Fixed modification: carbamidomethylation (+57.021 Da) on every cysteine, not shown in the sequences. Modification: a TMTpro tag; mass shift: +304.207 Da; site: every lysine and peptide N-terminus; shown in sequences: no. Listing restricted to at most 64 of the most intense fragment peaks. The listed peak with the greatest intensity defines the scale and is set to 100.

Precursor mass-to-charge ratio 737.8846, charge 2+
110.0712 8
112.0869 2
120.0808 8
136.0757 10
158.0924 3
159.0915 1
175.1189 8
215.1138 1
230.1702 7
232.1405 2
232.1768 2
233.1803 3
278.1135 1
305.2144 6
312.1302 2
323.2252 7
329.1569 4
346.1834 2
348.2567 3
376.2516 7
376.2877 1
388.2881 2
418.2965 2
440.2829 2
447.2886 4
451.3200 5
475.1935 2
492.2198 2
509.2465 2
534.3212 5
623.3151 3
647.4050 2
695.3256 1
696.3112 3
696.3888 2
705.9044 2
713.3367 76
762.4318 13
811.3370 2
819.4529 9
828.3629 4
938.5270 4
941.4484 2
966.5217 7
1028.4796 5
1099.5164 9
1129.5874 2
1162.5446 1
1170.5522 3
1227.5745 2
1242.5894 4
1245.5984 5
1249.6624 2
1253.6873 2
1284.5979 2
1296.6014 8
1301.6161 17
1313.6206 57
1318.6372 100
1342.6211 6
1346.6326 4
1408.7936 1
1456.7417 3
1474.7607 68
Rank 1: AASLDGFYNGR
Confidence in the match: 0.99
Mass error: +0.7 ppm
Explained intensity: 50%
Bonds covered: 10 of 10
From protein: Seizure related 6 homolog (Sez6, F1MA42)
Location: 895-905
Stretches of unproven order: none
Peaks accounted for: 112.09 imm R-NH3 | 120.08 imm F | 136.08 imm Y | 158.09 y1-NH3 | 175.12 y1 | 215.11 y2-NH3 | 232.14 y2 | 305.21 tag ion | 329.16 y3-NH3 | 346.18 y3 | 348.26 a1 | 376.25 b1 | 447.29 b2 | 492.22 y4-NH3 | 509.25 y4 | 534.32 b3 | 647.41 b4 | 696.31 y6-NH3 | 713.34 y6 | 762.43 b5 | 811.34 y7-NH3 | 819.45 b6 | 828.36 y7 | 938.53 a7 | 941.45 y8 | 966.52 b7 | 1028.48 y9 | 1099.52 y10 | 1129.59 b8 | 1474.76 parent

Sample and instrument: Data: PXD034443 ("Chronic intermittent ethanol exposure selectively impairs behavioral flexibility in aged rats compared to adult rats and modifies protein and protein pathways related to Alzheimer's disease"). Sample species: Rattus norvegicus. Experimental condition: material: hippocampus; time: young adult (8 weeks old at start); tmt mix: ethanol gavage and water gavage rats; fraction: 3. enzyme=trypsin. Note that the instrument was Q Exactive HF.